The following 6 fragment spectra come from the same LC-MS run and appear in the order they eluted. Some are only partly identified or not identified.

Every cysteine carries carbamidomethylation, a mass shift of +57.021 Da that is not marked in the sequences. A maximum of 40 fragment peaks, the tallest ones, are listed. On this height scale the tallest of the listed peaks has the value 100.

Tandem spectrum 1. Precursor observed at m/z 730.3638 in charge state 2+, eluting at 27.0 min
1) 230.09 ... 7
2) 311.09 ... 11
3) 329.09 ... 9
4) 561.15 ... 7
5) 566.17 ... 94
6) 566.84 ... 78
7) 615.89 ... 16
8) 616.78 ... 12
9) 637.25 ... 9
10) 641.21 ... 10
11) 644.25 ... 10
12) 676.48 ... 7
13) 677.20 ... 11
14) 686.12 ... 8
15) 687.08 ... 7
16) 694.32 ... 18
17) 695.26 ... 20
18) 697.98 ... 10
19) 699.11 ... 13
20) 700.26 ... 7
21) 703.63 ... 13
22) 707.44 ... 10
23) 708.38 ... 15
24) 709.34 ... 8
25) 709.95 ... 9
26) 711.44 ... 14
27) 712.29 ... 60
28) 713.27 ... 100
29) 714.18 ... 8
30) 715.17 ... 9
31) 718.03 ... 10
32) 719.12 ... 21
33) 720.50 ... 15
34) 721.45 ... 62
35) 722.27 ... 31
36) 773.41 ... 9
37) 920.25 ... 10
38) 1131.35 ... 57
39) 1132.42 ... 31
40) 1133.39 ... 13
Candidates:
* QTVPGGPSVACSTAK (90%)
Chemical formula: C60H102N18O22S; Observed mass: 1458.713 Da; Order not fixed by the main ion series: Q1-T2, P4-G6, P7-A10, C11-K15
Peak identities: b2 230.09 | b3-H2O 311.09 | b3 329.09 | y5 566.17 | y13++ 615.89 | b7 or y6 637.25 | y7-NH3 719.12 | p-H2O++ 721.45 | y9 920.25 | y12 1131.35 | y12 13C 1132.42

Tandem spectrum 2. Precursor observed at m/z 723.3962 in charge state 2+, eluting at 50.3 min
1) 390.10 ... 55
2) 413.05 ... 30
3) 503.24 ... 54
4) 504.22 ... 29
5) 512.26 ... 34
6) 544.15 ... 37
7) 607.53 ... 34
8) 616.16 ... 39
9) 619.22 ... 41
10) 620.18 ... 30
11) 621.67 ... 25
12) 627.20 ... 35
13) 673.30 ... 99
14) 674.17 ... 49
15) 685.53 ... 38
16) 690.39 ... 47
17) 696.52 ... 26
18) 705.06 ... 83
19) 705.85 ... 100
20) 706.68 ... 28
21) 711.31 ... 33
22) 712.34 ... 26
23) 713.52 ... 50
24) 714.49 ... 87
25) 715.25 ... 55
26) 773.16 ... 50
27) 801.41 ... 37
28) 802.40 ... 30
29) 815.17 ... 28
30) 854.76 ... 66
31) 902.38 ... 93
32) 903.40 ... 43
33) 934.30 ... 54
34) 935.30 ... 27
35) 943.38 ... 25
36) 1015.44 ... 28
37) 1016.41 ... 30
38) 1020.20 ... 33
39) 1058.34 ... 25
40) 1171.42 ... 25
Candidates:
* ITSELTQGIIDAGK (99%)
Chemical formula: C62H108N16O23; Observed mass: 1444.778 Da; Order not fixed by the main ion series: I1-E4, A12-K14
Peak identities: y4 390.10 | b4-H2O 413.05 | y5 503.24 | b5 544.15 | y6 616.16 | b6-H2O 627.20 | y7 673.30 | y7 13C 674.17 | p-H2O++ 714.49 | b7 773.16 | y8 801.41 | y9 902.38 | y9 13C 903.40 | b9 943.38 | y10 1015.44 | b11 1171.42

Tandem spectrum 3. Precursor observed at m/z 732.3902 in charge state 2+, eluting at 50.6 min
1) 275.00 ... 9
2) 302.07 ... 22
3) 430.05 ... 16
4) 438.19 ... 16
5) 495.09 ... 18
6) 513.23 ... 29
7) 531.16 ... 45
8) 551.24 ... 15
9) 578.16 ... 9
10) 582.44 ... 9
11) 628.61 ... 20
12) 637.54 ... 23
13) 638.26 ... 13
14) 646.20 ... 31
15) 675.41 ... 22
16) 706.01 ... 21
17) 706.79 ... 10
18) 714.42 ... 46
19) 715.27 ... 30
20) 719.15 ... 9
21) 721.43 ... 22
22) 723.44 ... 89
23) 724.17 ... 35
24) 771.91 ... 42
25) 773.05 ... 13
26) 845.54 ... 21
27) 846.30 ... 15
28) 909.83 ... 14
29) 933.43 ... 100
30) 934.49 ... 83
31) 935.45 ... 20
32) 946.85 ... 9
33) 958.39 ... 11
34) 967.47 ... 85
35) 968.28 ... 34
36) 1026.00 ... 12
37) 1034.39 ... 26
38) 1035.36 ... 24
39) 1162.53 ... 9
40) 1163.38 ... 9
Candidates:
* TAEQTPLTALYAGK (99%)
Chemical formula: C65H106N16O22; Observed mass: 1462.766 Da; Order not fixed by the main ion series: T1-A2, P6-A9, A12-K14
Peak identities: y3 275.00 | b3 302.07 | b4 430.05 | y4 438.19 | b5-H2O 513.23 | b5 531.16 | y5 551.24 | y12++ 646.20 | y9 933.43 | y10 1034.39 | y11 1162.53

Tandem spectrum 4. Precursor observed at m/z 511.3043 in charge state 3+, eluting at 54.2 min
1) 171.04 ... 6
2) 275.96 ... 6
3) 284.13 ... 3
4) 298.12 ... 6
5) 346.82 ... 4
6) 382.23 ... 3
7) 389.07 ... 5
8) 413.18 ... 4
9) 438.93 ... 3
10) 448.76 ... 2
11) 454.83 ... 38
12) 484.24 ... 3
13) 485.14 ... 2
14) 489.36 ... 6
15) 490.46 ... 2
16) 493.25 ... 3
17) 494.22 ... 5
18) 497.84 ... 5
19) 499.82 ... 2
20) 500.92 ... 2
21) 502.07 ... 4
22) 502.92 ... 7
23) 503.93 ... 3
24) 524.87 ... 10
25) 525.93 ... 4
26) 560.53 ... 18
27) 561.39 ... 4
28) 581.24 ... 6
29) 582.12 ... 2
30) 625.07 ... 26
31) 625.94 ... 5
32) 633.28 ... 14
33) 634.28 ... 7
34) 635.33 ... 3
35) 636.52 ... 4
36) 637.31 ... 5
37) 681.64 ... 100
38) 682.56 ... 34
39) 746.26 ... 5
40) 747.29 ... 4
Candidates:
* AVLEAATIAGLHPLR (99%)
Chemical formula: C69H118N20O19; Observed mass: 1530.891 Da; Order not fixed by the main ion series: A1-V2, A9-R15
Peak identities: b2 171.04 | b3 284.13 | y7++ 382.23 | b4 413.18 | y8++ 438.93 | y13+++ 454.83 | b5 484.24 | y9++ 489.36 | y10++ 524.87 | y11++ 560.53 | y12++ 625.07 | y13++ 681.64

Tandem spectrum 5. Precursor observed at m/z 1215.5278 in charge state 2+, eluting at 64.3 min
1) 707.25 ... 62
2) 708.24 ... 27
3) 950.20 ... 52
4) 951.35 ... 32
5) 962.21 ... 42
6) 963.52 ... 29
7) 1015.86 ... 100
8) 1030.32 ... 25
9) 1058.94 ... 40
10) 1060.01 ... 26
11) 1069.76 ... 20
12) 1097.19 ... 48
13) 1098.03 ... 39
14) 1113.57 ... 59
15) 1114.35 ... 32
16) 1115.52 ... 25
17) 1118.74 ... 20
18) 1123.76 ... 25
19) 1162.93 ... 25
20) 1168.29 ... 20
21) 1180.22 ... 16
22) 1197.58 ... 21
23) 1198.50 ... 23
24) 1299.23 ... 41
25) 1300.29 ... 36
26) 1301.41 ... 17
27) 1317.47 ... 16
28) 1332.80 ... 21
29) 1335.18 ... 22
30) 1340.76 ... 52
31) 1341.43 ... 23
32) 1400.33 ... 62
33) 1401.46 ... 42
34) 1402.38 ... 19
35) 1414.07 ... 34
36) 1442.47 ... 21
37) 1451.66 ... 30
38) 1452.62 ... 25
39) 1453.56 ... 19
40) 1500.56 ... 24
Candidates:
* VVDSPCCLVTGEYGWSANMER (90%)
Chemical formula: C102H156N28O35S3; Observed mass: 2429.041 Da; Order not fixed by the main ion series: V1-D3, P5-V9, G11-E12, G14-W15, S16-R21
Peak identities: y6 707.25 | y6 13C 708.24 | y8 950.20 | y8 13C 951.35 | y17++ 1015.86 | b9 1030.32 | y18++ 1058.94 | y11 1299.23 | y11 13C 1300.29 | b12 1317.47 | y12 1400.33 | y12 13C 1401.46

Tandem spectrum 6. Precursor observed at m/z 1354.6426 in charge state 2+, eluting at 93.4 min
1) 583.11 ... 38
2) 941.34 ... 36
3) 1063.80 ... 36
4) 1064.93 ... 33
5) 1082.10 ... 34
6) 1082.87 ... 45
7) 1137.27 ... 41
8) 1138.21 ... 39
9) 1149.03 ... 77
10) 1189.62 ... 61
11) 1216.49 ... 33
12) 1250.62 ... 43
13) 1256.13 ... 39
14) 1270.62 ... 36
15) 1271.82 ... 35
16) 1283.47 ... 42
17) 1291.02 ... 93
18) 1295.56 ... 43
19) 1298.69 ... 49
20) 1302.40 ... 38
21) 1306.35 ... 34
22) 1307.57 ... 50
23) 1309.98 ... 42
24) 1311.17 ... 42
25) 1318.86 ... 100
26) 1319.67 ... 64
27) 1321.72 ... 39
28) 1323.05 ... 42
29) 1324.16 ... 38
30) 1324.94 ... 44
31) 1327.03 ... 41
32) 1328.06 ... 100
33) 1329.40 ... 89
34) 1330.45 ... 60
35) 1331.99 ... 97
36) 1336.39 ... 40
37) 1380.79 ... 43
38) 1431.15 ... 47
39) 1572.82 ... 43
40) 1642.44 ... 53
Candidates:
* NPEEIPWAEAGADFVVESTGVFTDK (60%)
Observed mass: 2707.271 Da
Peak identities: b5 583.11 | y20++ 1063.80

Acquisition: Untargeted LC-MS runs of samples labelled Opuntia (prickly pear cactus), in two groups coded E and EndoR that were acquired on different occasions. Digestion was done with trypsin. The spectra were recorded with CID fragmentation. The fragment scans are low resolution (about ±0.5 m/z).